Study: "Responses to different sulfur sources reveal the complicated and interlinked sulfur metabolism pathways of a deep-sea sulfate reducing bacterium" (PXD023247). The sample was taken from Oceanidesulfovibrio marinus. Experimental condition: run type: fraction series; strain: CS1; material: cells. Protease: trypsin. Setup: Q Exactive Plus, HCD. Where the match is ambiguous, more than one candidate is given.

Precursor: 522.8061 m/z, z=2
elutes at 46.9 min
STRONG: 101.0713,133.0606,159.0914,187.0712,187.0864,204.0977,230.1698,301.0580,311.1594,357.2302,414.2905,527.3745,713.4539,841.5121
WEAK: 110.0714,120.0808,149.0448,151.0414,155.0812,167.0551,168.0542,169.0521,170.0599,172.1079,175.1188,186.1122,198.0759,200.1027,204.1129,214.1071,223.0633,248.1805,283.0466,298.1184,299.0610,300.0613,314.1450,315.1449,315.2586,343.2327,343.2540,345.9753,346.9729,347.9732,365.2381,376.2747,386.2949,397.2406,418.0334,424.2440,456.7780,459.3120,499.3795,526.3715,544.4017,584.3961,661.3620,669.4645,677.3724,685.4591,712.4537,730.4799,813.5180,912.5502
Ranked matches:
- [TMT6plex]-LALWQAN | 98%
Theoretical neutral mass: 1043.5967 Da
Error: +0.9 ppm
Cleavages seen: 6 of 6
Peptide ends: one end was not made by the enzyme
Annotation: 101.0713: Imm-Q, 133.0606: y1, 159.0914: Imm-W, 172.1079: internal-QA-CO, 187.0712: y2-NH3, 200.1027: internal-QA, 204.0977: y2, 230.1698: whole tag, 314.1450: y3-H2O, 315.1449: internal-WQ, 315.2586: a1, 343.2540: b1, 386.2949: a2, 414.2905: b2, 499.3795: a3, 527.3745: b3, 685.4591: a4, 713.4539: b4, 813.5180: a5, 841.5121: b5, 912.5502: b6